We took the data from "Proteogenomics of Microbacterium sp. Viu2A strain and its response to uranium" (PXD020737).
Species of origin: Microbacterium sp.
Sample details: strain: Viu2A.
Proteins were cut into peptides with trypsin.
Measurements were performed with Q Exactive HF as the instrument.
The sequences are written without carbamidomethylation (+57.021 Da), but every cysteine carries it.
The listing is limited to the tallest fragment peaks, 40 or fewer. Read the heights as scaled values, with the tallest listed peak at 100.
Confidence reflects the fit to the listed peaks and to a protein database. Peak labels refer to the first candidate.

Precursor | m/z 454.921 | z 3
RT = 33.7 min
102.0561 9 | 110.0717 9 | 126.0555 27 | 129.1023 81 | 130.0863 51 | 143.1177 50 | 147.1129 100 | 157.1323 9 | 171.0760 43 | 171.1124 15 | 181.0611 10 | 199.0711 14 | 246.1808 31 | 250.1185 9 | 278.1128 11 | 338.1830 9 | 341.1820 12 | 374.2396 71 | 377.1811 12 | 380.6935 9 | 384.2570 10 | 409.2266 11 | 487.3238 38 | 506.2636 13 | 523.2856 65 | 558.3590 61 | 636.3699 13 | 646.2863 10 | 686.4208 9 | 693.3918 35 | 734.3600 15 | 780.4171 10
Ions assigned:
147.1129 y1
374.2396 y4
487.3238 y5
558.3590 y6
686.4208 y8
338.1830 b3
734.3600 b8
129.1023 y1-H2O
130.0863 y1-NH3
143.1177 internal-IG-CO
171.1124 internal-IG
110.0717 imm H
Proposed peptide: LSHAPGNGAAIGGLK
Confidence: confident, 99%
Alternatives: n/a
Mods: none; Calculated mass: 1361.7415 Da; Measured neutral mass: 1361.741 Da